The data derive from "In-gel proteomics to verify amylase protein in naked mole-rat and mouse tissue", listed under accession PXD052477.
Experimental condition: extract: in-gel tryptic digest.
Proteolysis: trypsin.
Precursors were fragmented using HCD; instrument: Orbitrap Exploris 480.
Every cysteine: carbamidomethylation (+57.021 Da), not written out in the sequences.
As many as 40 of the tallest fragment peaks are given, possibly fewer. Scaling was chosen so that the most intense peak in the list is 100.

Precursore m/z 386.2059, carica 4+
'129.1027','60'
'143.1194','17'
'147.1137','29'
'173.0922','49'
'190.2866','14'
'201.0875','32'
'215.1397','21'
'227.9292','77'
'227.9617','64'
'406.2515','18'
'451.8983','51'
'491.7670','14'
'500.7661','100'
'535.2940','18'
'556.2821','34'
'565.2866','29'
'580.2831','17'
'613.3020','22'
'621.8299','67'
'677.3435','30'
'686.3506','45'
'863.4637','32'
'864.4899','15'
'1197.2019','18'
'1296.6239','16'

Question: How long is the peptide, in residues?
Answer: It has 13 residues.

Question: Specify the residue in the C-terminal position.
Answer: Lysine, K.

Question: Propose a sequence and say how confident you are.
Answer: VAEIEHAEKEKMK, probability 0.99

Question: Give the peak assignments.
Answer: 129.1027 = y_1-H2O | 143.1194 = a_2 | 147.1137 = y_1 | 173.0922 = int AE-CO | 201.0875 = int AE | 406.2515 = y_3 | 491.7670 = y_8-H2O^2 | 500.7661 = y_8^2 | 535.2940 = y_4 | 556.2821 = y_9-H2O^2 | 565.2866 = y_9^2 | 621.8299 = y_10^2 | 677.3435 = y_11-H2O^2 | 686.3506 = y_11^2 | 863.4637 = y_7

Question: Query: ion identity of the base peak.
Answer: m/z 500.7661, ion y_8^2, the last 8 residues (HAEKEKMK), charge 2+.

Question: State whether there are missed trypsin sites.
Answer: Missed after K9 and K11; count 2.